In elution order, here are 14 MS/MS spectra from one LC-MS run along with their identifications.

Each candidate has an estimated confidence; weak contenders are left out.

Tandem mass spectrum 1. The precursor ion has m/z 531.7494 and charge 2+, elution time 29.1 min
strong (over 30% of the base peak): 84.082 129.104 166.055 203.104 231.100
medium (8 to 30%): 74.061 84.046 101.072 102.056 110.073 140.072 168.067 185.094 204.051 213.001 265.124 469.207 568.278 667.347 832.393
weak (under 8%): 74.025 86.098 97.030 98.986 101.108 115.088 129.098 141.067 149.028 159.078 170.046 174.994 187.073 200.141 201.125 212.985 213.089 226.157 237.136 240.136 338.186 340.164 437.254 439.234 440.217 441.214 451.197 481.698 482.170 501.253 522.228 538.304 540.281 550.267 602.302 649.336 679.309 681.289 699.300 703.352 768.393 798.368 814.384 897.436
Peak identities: y1 +M(+15.99) (166.055), y2 +V (265.124), y4 +HV (501.253), y5 +T (602.302), y6 +T (703.352), y7 +E (832.393), b2 +TE (231.100), b6 (699.300), b7 +V (798.368), b8 +V (897.436), y2-CH4SO (201.125), y4-CH4SO (437.254), y5-CH4SO (538.304), y7-CH4SO (768.393), y7-H2O (814.384), b2-H2O (213.089), b6-H2O (681.289), b8-H2O²⁺ (440.217), a1 (74.061), a2 (203.104), int. HV (237.136), int. THV (338.186), int. TTH (340.164), int. TTHV (439.234), int. ETTH (469.207), immonium E-H2O (84.046), immonium E (102.056), immonium H (110.073)
Top hit: TEETTHVVM(+15.99)
P(correct): 99%
Theoretical neutral mass: 1061.4699 Da | Mass error: +13.5 ppm | Organism: Homo sapiens | Precursor neutral mass: 1061.484 Da

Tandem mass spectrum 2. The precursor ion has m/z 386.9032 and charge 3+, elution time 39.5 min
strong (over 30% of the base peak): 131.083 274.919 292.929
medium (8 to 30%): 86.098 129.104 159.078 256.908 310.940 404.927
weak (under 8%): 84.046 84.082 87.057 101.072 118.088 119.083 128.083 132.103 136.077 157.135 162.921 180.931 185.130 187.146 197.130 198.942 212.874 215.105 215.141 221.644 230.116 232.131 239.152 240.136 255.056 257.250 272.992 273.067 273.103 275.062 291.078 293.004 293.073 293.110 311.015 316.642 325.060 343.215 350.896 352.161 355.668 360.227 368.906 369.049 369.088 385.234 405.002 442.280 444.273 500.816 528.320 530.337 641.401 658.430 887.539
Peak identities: y1 +V (118.088), y2 +N (232.131), y3 +K (360.227), y5 +GL (530.337), y6 +K (658.430), y8 +TQ (887.539), y8²⁺ (444.273), y9²⁺ +L (500.816), b2 +SA (159.078), y2-NH3 (215.105), y6-NH3 (641.401), y7-NH3²⁺ (385.234), a2 (131.083), immonium Q-NH3 (84.046), immonium K-NH3 (84.082), immonium L/I (86.098), immonium N (87.057), immonium Q (101.072)
Top hit: SALTQKGLKNV
P(correct): 99%
Theoretical neutral mass: 1157.6768 Da | Mass error: +9.4 ppm | Organism: Homo sapiens | Precursor neutral mass: 1157.688 Da

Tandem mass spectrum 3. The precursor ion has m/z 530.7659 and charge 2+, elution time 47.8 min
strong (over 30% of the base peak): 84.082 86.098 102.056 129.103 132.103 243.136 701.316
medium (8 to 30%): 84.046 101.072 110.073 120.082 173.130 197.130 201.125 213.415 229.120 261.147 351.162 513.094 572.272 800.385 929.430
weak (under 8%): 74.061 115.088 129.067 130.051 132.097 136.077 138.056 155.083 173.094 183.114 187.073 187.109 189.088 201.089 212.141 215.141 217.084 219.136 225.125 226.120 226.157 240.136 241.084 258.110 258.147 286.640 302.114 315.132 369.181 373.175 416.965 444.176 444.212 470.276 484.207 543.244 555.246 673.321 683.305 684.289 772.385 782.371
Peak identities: y1 +L (132.103), y2 +E (261.147), b2 +KE (258.147), b3 +D (373.175), b4 +A (444.212), b5 +Q (572.272), b5²⁺ (286.640), b6 +E (701.316), b6²⁺ (351.162), b7 +V (800.385), b8 +E (929.430), y2-H2O (243.136), b2-H2O (240.136), b5-NH3 (555.246), b6-H2O (683.305), b6-NH3 (684.289), b7-H2O (782.371), a6 (673.321), a7 (772.385), int. DA (187.073), int. EV-CO (201.125), int. EV (229.120), int. QE (258.110), int. DAQ (315.132), int. EDAQ (444.176), immonium E-H2O (84.046), immonium K-NH3 (84.082), immonium L/I (86.098), immonium Q (101.072), immonium E (102.056)
Top hit: KEDAQEVEL
P(correct): 99%
Theoretical neutral mass: 1059.5084 Da | Mass error: +8.3 ppm | Organism: Homo sapiens | Precursor neutral mass: 1059.517 Da

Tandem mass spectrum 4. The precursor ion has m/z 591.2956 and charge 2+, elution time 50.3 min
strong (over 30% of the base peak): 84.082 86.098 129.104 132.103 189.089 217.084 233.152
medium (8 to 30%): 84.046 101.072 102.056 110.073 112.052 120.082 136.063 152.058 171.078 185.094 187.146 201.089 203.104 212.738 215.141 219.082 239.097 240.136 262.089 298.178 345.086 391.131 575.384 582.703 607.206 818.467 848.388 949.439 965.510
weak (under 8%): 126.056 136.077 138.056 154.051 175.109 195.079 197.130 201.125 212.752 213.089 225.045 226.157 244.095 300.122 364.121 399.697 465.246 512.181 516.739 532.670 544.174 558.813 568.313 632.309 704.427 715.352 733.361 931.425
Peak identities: y1 +L (132.103), y2 +T (233.152), y5 +KLT (575.384), y6 +E (704.427), y7 +N (818.467), y8 +M(+15.99) (965.510), b2 +SE (217.084), b3 +M(+15.99) (364.121), b5 +NE (607.206), b7 +KL (848.388), b8 +T (949.439), y2-H2O (215.141), b3-CH4SO (300.122), b8-H2O (931.425), b9-H2O²⁺ (516.739), a2 (189.089), int. TT-CO (175.109), int. TT-H2O (185.094), int. TT (203.104), int. NE (244.095), int. M(+15.99)N (262.089), int. EM(+15.99)N (391.131), immonium E-H2O (84.046), immonium K-NH3 (84.082), immonium L/I (86.098), immonium E (102.056)
Top hit: SEM(+15.99)NEKLTTL
P(correct): 99%
Theoretical neutral mass: 1180.5646 Da | Mass error: +10.2 ppm | Organism: Homo sapiens | Precursor neutral mass: 1180.577 Da

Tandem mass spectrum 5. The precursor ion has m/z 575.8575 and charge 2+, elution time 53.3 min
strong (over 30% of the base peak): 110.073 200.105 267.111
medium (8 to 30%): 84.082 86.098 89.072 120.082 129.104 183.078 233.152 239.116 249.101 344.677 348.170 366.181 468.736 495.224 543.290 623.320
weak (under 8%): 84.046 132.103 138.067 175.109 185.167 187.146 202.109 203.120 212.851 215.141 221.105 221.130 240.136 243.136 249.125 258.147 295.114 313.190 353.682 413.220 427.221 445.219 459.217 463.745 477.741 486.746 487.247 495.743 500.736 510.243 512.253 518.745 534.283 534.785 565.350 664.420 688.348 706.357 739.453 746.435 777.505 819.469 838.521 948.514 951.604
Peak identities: y2 +GV (175.109), y7 (739.453), y8 +V (838.521), y9 +I (951.604), b2 +AQ (200.105), b3 +I (313.190), b2-NH3 (183.078), b7-H2O (746.435), immonium Q-NH3 (84.046), immonium K-NH3 (84.082), immonium L/I (86.098), immonium H (110.073)
Top hit: AQIVSKHLVGV
P(correct): 90%
Theoretical neutral mass: 1149.6870 Da | Mass error: +11.7 ppm | Organism: Homo sapiens | Precursor neutral mass: 1149.700 Da

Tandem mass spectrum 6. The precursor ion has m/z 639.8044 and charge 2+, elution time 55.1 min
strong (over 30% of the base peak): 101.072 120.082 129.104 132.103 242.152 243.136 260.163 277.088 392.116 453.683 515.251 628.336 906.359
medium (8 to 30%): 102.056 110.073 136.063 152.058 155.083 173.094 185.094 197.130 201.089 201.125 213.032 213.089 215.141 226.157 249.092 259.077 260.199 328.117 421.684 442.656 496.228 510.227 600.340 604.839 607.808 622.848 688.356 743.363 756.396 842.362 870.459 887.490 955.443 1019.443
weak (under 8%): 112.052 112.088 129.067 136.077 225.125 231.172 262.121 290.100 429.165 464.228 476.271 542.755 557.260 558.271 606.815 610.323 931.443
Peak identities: y1 +L (132.103), y2 +Q (260.163), y8 (887.490), b2 +M(+15.99)E (277.088), b3 +D (392.116), b8 (906.359), b8²⁺ (453.683), b9 +I (1019.443), b9²⁺ (510.227), y2-H2O (242.152), y2-NH3 (243.136), y8-NH3 (870.459), b2-CH4SO (213.089), b2-H2O (259.077), b3-CH4SO (328.117), b8-CH4SO (842.362), b9-CH4SO (955.443), a2 (249.092), parent-CH4SO²⁺ (607.808), int. SSD (290.100), int. PKSSD (515.251), int. PKSSDI (628.336), immonium Q (101.072), immonium E (102.056)
Top hit: M(+15.99)EDPKSSDIQL
P(correct): 99%
Theoretical neutral mass: 1277.5809 Da | Mass error: +10.4 ppm | Organism: Homo sapiens | Precursor neutral mass: 1277.594 Da

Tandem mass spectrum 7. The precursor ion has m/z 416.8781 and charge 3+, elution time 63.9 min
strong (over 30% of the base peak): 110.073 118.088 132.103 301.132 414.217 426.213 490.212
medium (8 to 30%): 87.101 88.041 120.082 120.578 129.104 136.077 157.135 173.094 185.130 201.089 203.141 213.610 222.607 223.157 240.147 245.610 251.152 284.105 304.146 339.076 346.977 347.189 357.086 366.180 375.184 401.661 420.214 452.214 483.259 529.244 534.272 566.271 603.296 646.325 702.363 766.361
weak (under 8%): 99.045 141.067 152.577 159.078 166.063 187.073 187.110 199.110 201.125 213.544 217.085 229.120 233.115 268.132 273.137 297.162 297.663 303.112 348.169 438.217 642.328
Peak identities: y1 +V (118.088), y2 +D (233.115), y4 +HI (483.259), y5 +Y (646.325), b2 +RM(+15.99) (304.146), b2²⁺ (152.577), b3 +A (375.184), b4 +D (490.212), b4²⁺ (245.610), b5 +I (603.296), b6 +Y (766.361), b7²⁺ +H (452.214), b9²⁺ +ID (566.271), b2-CH4SO (240.147), b4-CH4SO (426.213), b6-CH4SO (702.363), a3 (347.189), int. HID (366.180), int. IYH (414.217), int. DIYH (529.244), immonium D (88.041), immonium H (110.073), immonium Y (136.077)
Top hit: RM(+15.99)ADIYHIDV
P(correct): 99%
Theoretical neutral mass: 1247.5969 Da | Mass error: +12.5 ppm | Organism: Homo sapiens | Precursor neutral mass: 1247.612 Da

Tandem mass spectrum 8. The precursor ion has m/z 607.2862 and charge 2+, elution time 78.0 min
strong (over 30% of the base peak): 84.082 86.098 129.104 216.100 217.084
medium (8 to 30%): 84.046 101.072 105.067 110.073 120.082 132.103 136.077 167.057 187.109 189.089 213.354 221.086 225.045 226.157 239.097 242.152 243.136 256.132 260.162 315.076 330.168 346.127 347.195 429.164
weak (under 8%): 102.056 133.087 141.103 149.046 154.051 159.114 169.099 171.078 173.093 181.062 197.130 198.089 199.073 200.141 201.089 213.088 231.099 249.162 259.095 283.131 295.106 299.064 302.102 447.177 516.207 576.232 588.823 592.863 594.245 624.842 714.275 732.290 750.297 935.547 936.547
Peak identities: y1 +L (132.103), y2 +Q (260.162), y3 +S (347.195), b2 +SE (217.084), b3 +E (346.127), b4 +T (447.177), b5 +F (594.245), y2-H2O (242.152), y2-NH3 (243.136), y3-NH3 (330.168), b2-H2O (199.073), b4-H2O (429.164), b5-H2O (576.232), b7-H2O (750.297), a2 (189.089), immonium E-H2O (84.046), immonium L/I (86.098), immonium Q (101.072), immonium E (102.056), immonium F (120.082)
Top hit: SEETFSSVSQL
P(correct): 90%
Theoretical neutral mass: 1212.5510 Da | Mass error: +5.6 ppm | Organism: Homo sapiens | Precursor neutral mass: 1212.558 Da

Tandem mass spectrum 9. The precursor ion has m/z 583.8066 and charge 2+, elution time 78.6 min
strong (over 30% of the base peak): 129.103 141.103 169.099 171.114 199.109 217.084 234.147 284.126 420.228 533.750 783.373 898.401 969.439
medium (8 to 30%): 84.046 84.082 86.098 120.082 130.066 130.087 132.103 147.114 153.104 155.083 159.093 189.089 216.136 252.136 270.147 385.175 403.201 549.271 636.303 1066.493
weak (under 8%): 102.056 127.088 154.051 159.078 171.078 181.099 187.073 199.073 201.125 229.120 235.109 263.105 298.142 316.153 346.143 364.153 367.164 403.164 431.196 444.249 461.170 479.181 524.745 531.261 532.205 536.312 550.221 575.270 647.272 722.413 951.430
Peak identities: y1 +L (132.103), y4 +KEF (536.312), y6 +SV (722.413), b2 +SE (217.084), b3 +V (316.153), b2-H2O (199.073), b3-H2O (298.142), a2 (189.089), immonium E-H2O (84.046), immonium K-NH3 (84.082), immonium L/I (86.098), immonium E (102.056), immonium F (120.082)
Top hit: SEVESVKEFL
P(correct): 90%
Theoretical neutral mass: 1165.5867 Da | Mass error: +10.3 ppm | Organism: Homo sapiens | Precursor neutral mass: 1165.599 Da

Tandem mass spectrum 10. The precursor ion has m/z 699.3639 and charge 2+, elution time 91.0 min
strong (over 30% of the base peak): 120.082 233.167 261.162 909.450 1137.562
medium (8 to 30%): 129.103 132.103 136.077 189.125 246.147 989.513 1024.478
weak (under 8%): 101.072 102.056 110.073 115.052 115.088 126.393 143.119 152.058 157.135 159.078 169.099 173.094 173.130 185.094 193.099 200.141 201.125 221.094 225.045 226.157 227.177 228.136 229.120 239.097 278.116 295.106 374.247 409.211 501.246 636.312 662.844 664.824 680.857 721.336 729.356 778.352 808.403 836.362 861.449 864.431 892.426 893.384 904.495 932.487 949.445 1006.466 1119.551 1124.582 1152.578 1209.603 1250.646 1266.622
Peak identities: y1 +L (132.103), y2 +G (189.125), y3 +G (246.147), y4 +Y (409.211), y8 (808.403), y9 +T (909.450), y10 +D (1024.478), y11 +I (1137.562), y12 +I (1250.646), b2 +FI (261.162), b3 +I (374.247), b7 (861.449), b8 +A (932.487), b9 +G (989.513), b10 +Y (1152.578), b11 +G (1209.603), b12 +G (1266.622), y3-H2O (228.136), y9-NH3 (892.426), y10-H2O (1006.466), y11-H2O (1119.551), a2 (233.167), a8 (904.495), a10 (1124.582), int. GG (115.052), int. GY-CO (193.099), int. ID-CO (201.125), int. GY (221.094), int. II (227.177), int. ID (229.120), int. GYG (278.116), immonium F (120.082), immonium Y (136.077)
Top hit: FIIDTRDAGYGGL
P(correct): 99%
Theoretical neutral mass: 1396.6987 Da | Mass error: +10.4 ppm | Organism: Homo sapiens | Precursor neutral mass: 1396.713 Da

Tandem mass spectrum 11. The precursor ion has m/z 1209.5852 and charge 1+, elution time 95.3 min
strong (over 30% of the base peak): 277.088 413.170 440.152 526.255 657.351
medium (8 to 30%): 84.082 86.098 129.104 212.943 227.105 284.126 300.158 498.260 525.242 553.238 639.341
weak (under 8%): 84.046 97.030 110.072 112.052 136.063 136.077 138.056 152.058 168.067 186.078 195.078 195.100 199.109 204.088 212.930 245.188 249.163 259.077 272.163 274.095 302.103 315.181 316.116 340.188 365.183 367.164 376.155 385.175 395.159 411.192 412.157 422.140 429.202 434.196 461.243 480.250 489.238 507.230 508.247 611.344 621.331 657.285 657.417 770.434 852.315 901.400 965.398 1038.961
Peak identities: y2 +IL (245.188), y6 (657.351), y7 +I (770.434), b2 +M(+15.99)E (277.088), b3 +Y (440.152), b4 +I (553.238), b8 (965.398), y6-H2O (639.341), b3-CH4SO (376.155), b4-CH4SO (489.238), b8-CH4SO (901.400), a3 (412.157), a4 (525.242), int. PE-CO (199.109), int. PE (227.105), int. PEG (284.126), int. GEI (300.158), int. EGE (316.116), int. IPE (340.188), int. PEGE (413.170), int. EGEI (429.202), int. PEGEI (526.255), immonium E-H2O (84.046), immonium L/I (86.098), immonium Y (136.077)
Top hit: M(+15.99)EYIPEGEIL
P(correct): 90%
Theoretical neutral mass: 1208.5635 Da | Mass error: +11.9 ppm | Organism: Homo sapiens | Precursor neutral mass: 1208.578 Da

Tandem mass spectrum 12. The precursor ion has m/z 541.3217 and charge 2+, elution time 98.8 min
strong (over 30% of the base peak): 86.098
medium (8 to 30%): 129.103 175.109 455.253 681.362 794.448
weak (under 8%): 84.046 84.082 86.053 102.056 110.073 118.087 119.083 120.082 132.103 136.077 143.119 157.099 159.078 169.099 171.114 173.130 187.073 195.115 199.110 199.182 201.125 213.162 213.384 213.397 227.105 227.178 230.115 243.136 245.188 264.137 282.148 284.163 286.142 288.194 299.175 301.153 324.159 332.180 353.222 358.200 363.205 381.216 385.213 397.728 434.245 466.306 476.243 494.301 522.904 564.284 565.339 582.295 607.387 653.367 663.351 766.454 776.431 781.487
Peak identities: y1 +V (118.087), y2 +G (175.109), y3 +L (288.194), y8 (781.487), b2 +TQ (230.115), b3 +A (301.153), b6 +PPS (582.295), b7 +V (681.362), b8 +I (794.448), y2-H2O (157.099), b6-H2O (564.284), b7-H2O (663.351), b8-H2O (776.431), a7 (653.367), a8 (766.454), int. LG-CO (143.119), int. AP (169.099), int. LG (171.114), int. PP (195.115), int. IL-CO (199.182), int. VI (213.162), int. IL (227.178), int. PPS-H2O (264.137), int. PPS (282.148), int. PSV (284.163), int. PPSV (381.216), int. PPSVI (494.301), int. PPSVIL (607.387), immonium Q-NH3 (84.046), immonium L/I (86.098)
Top hit: TQAPPSVILGV
P(correct): 99%
Theoretical neutral mass: 1080.6179 Da | Mass error: +10.1 ppm | Organism: Homo sapiens | Precursor neutral mass: 1080.629 Da

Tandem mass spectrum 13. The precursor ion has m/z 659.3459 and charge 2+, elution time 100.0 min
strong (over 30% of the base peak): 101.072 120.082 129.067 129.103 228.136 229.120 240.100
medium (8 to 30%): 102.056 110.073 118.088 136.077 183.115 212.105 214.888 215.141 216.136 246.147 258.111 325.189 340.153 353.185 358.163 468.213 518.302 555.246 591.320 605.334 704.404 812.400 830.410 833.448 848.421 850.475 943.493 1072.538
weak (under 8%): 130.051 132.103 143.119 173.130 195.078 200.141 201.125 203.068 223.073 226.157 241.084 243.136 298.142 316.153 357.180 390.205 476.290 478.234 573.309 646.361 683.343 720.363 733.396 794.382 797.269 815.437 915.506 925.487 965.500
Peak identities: y1 +V (118.088), y2 +Q (246.147), y7 (850.475), y8 +D (965.500), b2 +(-17.03)-QQ (240.100), b3 +L (353.185), b4 +D (468.213), b5 +S (555.246), b6 +K (683.343), b7 +F (830.410), b8 +L (943.493), b9 +E (1072.538), y2-H2O (228.136), y2-NH3 (229.120), y3-H2O (357.180), y3-NH3 (358.163), y7-NH3 (833.448), b2-NH3 (223.073), b7-H2O (812.400), b8-H2O (925.487), a2 (212.105), a3 (325.189), a8 (915.506), int. DS (203.068), int. LE-CO (215.141), int. SK (216.136), int. LE (243.136), int. EQ (258.111), int. LDS-H2O (298.142), int. LDS (316.153), int. FLE (390.205), int. SKFL (476.290), int. DSKF (478.234), int. KFLE (518.302), immonium Q (101.072), immonium E (102.056), immonium F (120.082)
Top hit: (-17.03)-QQLDSKFLEQV
P(correct): 99%
Theoretical neutral mass: 1316.6612 Da | Mass error: +12.1 ppm | Organism: Homo sapiens | Precursor neutral mass: 1316.677 Da

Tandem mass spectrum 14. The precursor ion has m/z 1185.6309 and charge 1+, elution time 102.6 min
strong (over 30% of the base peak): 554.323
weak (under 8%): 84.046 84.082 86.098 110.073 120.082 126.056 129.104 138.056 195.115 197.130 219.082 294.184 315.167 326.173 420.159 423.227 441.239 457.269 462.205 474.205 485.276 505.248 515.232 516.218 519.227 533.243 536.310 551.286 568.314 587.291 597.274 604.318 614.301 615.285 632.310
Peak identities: y4 (457.269), y5 +P (554.323), b2 +AM(+15.99) (219.082), b4 +SN (420.159), b5 +L (533.243), b6 +V (632.310), y5-H2O (536.310), b5-H2O (515.232), b5-NH3 (516.218), b6-CH4SO (568.314), b6-H2O (614.301), b6-NH3 (615.285), a5 (505.248), a6 (604.318), int. PP (195.115), int. VP (197.130), int. VPP (294.184), int. SNL (315.167), int. PVE (326.173), int. PPVE (423.227), int. M(+15.99)SNL (462.205), immonium E-H2O (84.046), immonium L/I (86.098)
Top hit: AM(+15.99)SNLVPPVEL
P(correct): 99%
Theoretical neutral mass: 1184.6111 Da | Mass error: +10.6 ppm | Organism: Homo sapiens | Precursor neutral mass: 1184.624 Da

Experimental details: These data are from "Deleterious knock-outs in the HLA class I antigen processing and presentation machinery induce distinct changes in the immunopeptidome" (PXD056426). The sample derives from Homo sapiens. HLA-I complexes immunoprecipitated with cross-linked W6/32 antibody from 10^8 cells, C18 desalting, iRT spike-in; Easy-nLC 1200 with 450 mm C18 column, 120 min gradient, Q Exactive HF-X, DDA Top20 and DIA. Conditions of this sample: strain: HAP1; material: cultured cells; extract: HLA class I immunopeptides (W6/32 immunoprecipitation). Which protease was used? None; the peptides were measured undigested. Fragmentation technique: HCD.